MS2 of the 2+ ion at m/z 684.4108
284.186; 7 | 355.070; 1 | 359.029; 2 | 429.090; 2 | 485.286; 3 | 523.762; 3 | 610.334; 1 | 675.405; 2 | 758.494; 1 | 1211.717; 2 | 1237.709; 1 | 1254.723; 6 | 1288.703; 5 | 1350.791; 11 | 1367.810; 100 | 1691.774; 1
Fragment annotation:
| m/z | ion |
|---|---|
| 485.286 | y8-NH3++ |
| 610.334 | b5 |
| 675.405 | p-H2O++ |
| 758.494 | y6 |
| 1211.717 | y10 |
| 1367.810 | p |
Match: RPQLDRLKTQL (confidence 60%)
Neutral mass: 1366.807 Da

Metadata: The sample was obtained from Homo sapiens. Sample details: strain: C1R.B*07:02; material: B-lymphoblastoid cells; genotype: transfected with HLA-B*07:02; treatment: uninfected; extract: HLA class I peptides immunopurified with W6/32 antibody; fraction: pool 6. Was there a digestion step? No, the peptides were measured without protease treatment. Instrument of acquisition: Q Exactive.